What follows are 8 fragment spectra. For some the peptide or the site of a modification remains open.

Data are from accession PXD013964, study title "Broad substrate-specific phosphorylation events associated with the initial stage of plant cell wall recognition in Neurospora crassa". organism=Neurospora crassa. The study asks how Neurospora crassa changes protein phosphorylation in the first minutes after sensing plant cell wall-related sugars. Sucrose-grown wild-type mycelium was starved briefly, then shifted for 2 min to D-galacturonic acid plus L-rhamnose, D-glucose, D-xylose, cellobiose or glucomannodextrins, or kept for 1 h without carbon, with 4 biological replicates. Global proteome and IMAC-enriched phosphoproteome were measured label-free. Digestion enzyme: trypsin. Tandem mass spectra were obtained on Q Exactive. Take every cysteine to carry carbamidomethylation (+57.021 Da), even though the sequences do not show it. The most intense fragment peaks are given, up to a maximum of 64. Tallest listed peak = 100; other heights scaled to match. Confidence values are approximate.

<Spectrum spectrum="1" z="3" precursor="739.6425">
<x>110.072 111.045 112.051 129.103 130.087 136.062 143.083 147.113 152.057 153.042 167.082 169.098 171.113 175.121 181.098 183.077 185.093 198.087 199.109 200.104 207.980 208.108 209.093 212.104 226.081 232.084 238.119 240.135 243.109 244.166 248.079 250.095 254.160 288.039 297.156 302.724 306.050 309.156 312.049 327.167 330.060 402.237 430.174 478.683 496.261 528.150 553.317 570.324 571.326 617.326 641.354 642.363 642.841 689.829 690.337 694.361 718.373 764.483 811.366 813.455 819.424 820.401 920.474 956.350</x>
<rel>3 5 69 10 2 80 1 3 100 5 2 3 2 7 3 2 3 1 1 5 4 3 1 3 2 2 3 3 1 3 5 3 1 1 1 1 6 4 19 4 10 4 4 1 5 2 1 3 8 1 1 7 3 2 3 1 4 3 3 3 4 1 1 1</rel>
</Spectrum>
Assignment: [Gln->pyro-Glu]-QPS[Phospho]TS[Phospho]PAANGAATTTTTNGPTK
P(correct): 0.40
Not ruled out: [Gln->pyro-Glu]-QPST[Phospho]S[Phospho]PAANGAATTTTTNGPTK (0.25); [Gln->pyro-Glu]-QPSTS[Phospho]PAANGAAT[Phospho]TTTTNGPTK (0.10); [Gln->pyro-Glu]-QPS[Phospho]T[Phospho]SPAANGAATTTTTNGPTK (0.05); none of these (0.20)
Measured neutral mass: 2215.906 Da
Identified fragments (first sequence): 129.103 is y1-H2O, 819.424 is y8, 402.237 is y4, 718.373 is y7, 181.098 is a2, 147.113 is y1, 130.087 is y1-NH3, 920.474 is y9, 956.350 is b10-H3PO4, 209.093 is b2, 617.326 is y6

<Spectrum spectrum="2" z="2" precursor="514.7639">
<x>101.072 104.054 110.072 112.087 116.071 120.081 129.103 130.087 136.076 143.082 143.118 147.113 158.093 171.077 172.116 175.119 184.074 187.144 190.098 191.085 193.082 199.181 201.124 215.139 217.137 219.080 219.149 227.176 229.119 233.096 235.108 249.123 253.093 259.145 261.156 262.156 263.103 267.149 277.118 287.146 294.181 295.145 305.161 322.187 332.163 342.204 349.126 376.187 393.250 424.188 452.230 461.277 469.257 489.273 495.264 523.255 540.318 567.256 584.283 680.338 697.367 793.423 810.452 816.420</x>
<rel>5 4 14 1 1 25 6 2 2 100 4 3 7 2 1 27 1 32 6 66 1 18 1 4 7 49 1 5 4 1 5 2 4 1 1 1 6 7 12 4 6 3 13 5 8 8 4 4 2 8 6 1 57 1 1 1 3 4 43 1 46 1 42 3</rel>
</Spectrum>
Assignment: SMLIDFFR
P(correct): 0.99
Share of listed intensity explained: 65%
Measured neutral mass: 1027.513 Da
Identified fragments: 191.085 is a2, 469.257 is y3, 219.080 is b2, 697.367 is y5, 584.283 is y4, 810.452 is y6, 175.119 is y1, 120.081 is F immonium, 199.181 is internal LI-CO, 305.161 is y2-NH3, 342.204 is internal LID, 332.163 is b3, 267.149 is internal FF-CO, 158.093 is y1-NH3, 452.230 is y3-NH3, 263.103 is internal DF, 235.108 is internal DF-CO, 322.187 is y2, 227.176 is internal LI, 376.187 is internal IDF, 104.054 is M immonium, 567.256 is y4-NH3, 229.119 is internal ID, 295.145 is internal FF, 112.087 is R-NH3 immonium, 793.423 is y6-NH3, 201.124 is internal ID-CO, 523.255 is internal IDFF, 489.273 is internal LIDF, 680.338 is y5-NH3

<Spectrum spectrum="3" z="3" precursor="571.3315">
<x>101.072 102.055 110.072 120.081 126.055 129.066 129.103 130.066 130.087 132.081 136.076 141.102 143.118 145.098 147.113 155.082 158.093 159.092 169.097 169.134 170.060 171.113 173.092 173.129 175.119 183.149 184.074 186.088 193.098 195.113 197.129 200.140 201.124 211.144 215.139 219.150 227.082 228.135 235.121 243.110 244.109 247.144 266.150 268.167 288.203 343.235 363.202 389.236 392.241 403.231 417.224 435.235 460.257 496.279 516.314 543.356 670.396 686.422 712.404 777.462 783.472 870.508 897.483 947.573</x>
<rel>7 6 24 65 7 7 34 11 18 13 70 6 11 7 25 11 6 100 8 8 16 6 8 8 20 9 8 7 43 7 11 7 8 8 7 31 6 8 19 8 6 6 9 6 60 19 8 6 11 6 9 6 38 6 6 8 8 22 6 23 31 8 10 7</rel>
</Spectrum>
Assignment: ATPPPPAPLSPGLIDLR
P(correct): 0.99
Share of listed intensity explained: 19%
Measured neutral mass: 1710.973 Da
Identified fragments: 288.203 is y2, 783.472 is y7, 686.422 is y6, 175.119 is y1, 155.082 is b2-H2O, 392.241 is y7++, 870.508 is y8, 173.092 is b2, 145.098 is a2, 516.314 is y4, 158.093 is y1-NH3, 403.231 is y3

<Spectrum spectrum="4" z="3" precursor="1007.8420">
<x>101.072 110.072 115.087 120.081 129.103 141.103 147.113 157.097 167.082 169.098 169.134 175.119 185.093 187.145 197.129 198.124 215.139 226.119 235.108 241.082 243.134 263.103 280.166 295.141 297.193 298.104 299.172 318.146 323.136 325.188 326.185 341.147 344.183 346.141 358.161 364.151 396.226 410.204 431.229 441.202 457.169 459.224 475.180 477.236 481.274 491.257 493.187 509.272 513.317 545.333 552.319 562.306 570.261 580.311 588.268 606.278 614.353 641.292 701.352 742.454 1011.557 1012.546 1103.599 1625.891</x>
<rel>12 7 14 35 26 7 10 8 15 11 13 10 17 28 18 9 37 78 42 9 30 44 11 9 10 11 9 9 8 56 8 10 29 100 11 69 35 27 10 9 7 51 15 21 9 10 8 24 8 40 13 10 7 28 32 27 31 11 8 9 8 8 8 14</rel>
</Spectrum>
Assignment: DFTIEIPSPQVAPTTNGVNTVKS[Phospho]PSTLK
P(correct): 0.85
Not ruled out: none of these (0.15)
Share of listed intensity explained: 79%
Measured neutral mass: 3020.504 Da
Identified fragments: 346.141 is b3-H2O, 226.119 is internal PQ, 364.151 is b3, 325.188 is internal PQV, 459.224 is b4-H2O, 263.103 is b2, 235.108 is a2, 545.333 is y5, 215.139 is internal TI, 120.081 is F immonium, 396.226 is internal PQVA, 588.268 is b5-H2O, 614.353 is y6-H3PO4, 243.134 is internal IE, 344.183 is internal TIE, 580.311 is internal PSPQVA, 187.145 is internal TI-CO, 606.278 is b5, 410.204 is internal PSPQ, 129.103 is y1-H2O, 509.272 is internal PSPQV, 477.236 is b4, 197.129 is internal TI-H2O, 185.093 is internal PS, 167.082 is internal PS-H2O, 1625.891 is y16-H3PO4, 101.072 is Q immonium, 169.098 is internal AP, 147.113 is y1, 198.124 is internal PQ-CO, 299.172 is internal QVA, 742.454 is y7-H3PO4, 157.097 is internal GV, 701.352 is b6-H2O, 141.103 is internal AP-CO

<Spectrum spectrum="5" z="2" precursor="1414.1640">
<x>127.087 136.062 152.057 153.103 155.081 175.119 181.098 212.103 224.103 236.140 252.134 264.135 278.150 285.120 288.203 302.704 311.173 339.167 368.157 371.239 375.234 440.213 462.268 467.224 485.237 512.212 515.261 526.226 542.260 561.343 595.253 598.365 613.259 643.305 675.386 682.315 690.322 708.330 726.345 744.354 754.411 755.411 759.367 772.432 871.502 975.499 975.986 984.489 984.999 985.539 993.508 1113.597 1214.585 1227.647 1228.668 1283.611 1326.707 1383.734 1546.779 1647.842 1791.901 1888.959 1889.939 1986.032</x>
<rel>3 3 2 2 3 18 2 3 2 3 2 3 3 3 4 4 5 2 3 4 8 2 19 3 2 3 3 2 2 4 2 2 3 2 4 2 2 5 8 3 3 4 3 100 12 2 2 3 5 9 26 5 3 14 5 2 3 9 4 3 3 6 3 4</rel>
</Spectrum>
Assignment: ISGTGSGTT[Phospho]PPGSTYGVNQNVPNVSSLR
P(correct): 0.40
Not ruled out: ISGTGS[Phospho]GTTPPGSTYGVNQNVPNVSSLR (0.20); ISGTGSGT[Phospho]TPPGSTYGVNQNVPNVSSLR (0.15); ISGT[Phospho]GSGTTPPGSTYGVNQNVPNVSSLR (0.10)
Measured neutral mass: 2826.313 Da
Identified fragments (first sequence): 772.432 is y7, 993.508 is y19++, 462.268 is y4, 175.119 is y1, 1227.647 is y11, 871.502 is y8, 985.539 is y9, 1383.734 is y13, 375.234 is y3, 1888.959 is y18, 1113.597 is y10, 984.999 is y19-NH3++, 311.173 is internal NVP, 755.411 is y7-NH3, 561.343 is y5, 1986.032 is y19, 1546.779 is y14, 288.203 is y2, 675.386 is y6, 984.489 is y19-H2O++, 744.354 is b9-H3PO4, 127.087 is internal PG-CO, 1647.842 is y15, 212.103 is internal PN, 155.081 is internal PG, 1791.901 is y17, 1326.707 is y12, 754.411 is y7-H2O, 485.237 is b6-H2O, 542.260 is b7-H2O, 339.167 is internal PPGS, 643.305 is b8-H2O, 252.134 is internal PPG, 440.213 is internal PPGST

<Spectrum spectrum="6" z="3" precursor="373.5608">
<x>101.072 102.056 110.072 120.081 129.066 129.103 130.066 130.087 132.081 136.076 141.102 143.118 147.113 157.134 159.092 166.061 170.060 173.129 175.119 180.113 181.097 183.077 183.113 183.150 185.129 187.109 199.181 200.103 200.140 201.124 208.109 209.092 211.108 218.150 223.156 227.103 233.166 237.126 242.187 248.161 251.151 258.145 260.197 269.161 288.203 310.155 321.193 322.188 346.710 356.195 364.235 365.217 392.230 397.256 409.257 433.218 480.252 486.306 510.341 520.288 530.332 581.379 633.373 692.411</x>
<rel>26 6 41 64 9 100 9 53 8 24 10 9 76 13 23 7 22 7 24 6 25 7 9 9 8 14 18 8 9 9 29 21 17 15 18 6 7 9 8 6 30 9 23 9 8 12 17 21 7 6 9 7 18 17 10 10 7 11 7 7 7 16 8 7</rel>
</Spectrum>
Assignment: QPIAQALHIK
P(correct): 0.99
Share of listed intensity explained: 47%
Measured neutral mass: 1117.661 Da
Identified fragments: 129.103 is y1-H2O, 147.113 is y1, 130.087 is y1-NH3, 110.072 is H immonium, 208.109 is b2-H2O, 101.072 is a1, 260.197 is y2, 209.092 is b2-NH3, 322.188 is internal ALH, 392.230 is b4-H2O, 321.193 is b3-H2O, 397.256 is y3, 581.379 is y5, 364.235 is internal LHI, 242.187 is y2-H2O, 510.341 is y4, 692.411 is y6-NH3, 520.288 is b5-H2O, 346.710 is y6-NH3++

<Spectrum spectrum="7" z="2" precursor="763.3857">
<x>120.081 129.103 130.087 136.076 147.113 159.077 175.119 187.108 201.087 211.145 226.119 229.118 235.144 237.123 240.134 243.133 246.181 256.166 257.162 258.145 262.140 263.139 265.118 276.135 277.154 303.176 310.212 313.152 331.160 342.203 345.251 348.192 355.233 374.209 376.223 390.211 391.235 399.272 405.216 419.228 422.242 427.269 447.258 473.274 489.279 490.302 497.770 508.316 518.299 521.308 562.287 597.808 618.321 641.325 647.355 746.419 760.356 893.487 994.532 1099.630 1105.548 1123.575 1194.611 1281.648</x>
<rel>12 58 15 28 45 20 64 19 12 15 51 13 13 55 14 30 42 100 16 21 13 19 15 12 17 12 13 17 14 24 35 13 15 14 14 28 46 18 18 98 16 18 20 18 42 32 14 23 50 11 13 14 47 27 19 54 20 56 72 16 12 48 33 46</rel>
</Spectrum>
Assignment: GSVSAETFKEVSQR selected as M+1
P(correct): 0.90
Share of listed intensity explained: 39%
Measured neutral mass: 1524.757 Da (M+1 peak)
Identified fragments: 994.532 is y8, 175.119 is y1, 893.487 is y7, 746.419 is y6, 226.119 is b3-H2O, 1123.575 is y9, 618.321 is y5, 1281.648 is y11, 489.279 is y4, 1194.611 is y10, 390.211 is y3, 641.325 is y11++, 258.145 is internal VSA, 405.216 is internal FKE, 313.152 is b4-H2O, 331.160 is b4, 497.770 is y8++, 597.808 is y10++, 240.134 is internal VSA-H2O, 562.287 is y9++, 120.081 is F immonium, 303.176 is y2

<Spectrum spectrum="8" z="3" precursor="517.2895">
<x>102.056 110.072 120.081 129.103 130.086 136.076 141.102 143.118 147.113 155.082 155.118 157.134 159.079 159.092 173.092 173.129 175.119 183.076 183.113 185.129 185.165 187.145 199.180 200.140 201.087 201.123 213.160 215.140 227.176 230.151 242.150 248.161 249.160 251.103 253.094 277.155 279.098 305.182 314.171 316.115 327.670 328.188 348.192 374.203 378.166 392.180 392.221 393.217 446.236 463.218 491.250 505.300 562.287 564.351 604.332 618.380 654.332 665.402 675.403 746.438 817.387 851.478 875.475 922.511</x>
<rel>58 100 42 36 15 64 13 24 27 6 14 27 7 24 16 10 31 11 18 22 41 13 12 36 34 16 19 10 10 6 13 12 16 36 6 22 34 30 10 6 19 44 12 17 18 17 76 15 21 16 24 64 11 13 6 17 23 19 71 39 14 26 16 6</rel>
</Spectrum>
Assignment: IVDYLAEAGLISGTK
P(correct): 0.99
Share of listed intensity explained: 50%
Measured neutral mass: 1548.847 Da
Identified fragments: 392.221 is y4, 675.403 is y7, 136.076 is Y immonium, 505.300 is y5, 102.056 is E immonium, 328.188 is b3, 185.165 is a2, 746.438 is y8, 129.103 is y1-H2O, 305.182 is y3, 147.113 is y1, 491.250 is b4, 213.160 is b2, 378.166 is internal VDY, 392.180 is internal DYL, 374.203 is y4-H2O, 618.380 is y6, 463.218 is internal DYLA, 875.475 is y9, 130.086 is y1-NH3, 242.150 is internal AGL, 348.192 is internal YLA, 248.161 is y2, 314.171 is internal LAE, 604.332 is b5, 230.151 is y2-H2O